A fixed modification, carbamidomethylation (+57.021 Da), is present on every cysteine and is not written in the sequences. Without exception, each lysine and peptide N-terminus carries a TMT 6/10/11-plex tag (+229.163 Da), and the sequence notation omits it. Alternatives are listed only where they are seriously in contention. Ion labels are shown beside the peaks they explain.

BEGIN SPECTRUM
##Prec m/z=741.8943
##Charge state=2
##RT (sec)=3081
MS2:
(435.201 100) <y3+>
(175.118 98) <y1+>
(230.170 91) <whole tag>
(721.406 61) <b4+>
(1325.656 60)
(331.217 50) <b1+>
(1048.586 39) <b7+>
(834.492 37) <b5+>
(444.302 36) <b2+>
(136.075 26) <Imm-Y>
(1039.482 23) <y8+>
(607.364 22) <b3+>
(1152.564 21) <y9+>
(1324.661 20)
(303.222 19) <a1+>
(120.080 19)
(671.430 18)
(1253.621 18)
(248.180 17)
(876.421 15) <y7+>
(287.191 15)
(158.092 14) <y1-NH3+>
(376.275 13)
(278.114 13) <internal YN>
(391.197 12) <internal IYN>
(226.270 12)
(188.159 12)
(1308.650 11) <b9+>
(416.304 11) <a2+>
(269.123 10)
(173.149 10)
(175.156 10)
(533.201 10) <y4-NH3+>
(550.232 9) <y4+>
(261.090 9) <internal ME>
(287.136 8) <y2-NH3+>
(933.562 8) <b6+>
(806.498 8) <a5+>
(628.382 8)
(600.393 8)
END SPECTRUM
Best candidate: TIYNLVDMER (99%)
Modifications: only the fixed ones; Chemical formula: C62[13C]4H108N15[15N]O20S; Calculated monoisotopic mass: 1481.7751 Da; Precursor error: -0.7 ppm; Explained intensity: 75%; Bonds covered: 8 of 9; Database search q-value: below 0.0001; Source protein: Integrator complex subunit 13 (INTS13, Q9NVM9); Position in protein: 497-506; Taxon: Homo sapiens; Residues whose order the peaks leave open: M8-E9

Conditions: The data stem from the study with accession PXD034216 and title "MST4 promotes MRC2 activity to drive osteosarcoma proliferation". Species: Homo sapiens. The sample: strain: SaOS-2; material: osteosarcoma cells; tmt mix: MST4 overexpression and empty vector control, three replicates each. The peptides come from proteins digested with trypsin. Note that the data were acquired on Orbitrap Fusion with HCD fragmentation.